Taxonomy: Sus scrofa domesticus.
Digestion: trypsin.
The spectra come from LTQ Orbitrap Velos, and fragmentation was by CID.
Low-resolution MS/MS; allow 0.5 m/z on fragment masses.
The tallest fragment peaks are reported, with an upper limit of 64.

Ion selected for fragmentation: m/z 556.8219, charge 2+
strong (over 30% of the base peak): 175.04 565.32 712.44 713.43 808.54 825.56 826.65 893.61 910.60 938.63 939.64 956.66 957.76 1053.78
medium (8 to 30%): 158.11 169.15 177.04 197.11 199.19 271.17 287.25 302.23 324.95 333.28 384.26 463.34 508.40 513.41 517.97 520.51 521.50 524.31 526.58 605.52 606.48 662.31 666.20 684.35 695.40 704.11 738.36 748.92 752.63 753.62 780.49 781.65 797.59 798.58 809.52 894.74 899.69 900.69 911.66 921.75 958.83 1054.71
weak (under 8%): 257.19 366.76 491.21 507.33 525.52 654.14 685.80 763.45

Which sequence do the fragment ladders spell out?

Since the precursor at m/z 556.8219 has charge 2+, its neutral mass is 1111.629 Da.

y series read C-terminus first; origin at water plus a proton (19.018):
y1 175.04: +156.02 = R
y? 605.52: +430.48 = a stretch of undetermined residues
y? 752.63: +147.11 = F
y? 899.69: +147.06 = F
y? 956.66: +56.97 = G
What is left from the last y ion to MH+: 155.98 = R

Starting from a proton (1.007), the b series reads from the N-terminus:
b? 508.40: +507.39 = a stretch of undetermined residues
b? 565.32: +56.92 = G
b? 712.44: +147.12 = F
b? 825.56: +113.12 = L/I
b? 938.63: +113.07 = L/I
Interval from the last b ion to the full peptide (MH+ less H2O): 156.00 = R

Assigned peptide RGFFGFLLR, theoretical mass 1111.629 Da. The steps do not tell L from I, so the letters chosen there are not shown by the ladders.

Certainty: secure
Peak identities:
y1: 175.04
b2-NH3: 197.11
a3: 333.28
b4-NH3: 491.21
b4: 508.40
b5: 565.32
y5: 605.52
y5 M+1: 606.48
b6-NH3: 695.40
b6: 712.44
b6 M+1: 713.43
y6: 752.63
a7: 797.59
b7-NH3: 808.54
b7-NH3 M+1: 809.52
b7: 825.56
y7: 899.69
b8: 938.63
y8: 956.66
y8 M+1: 957.76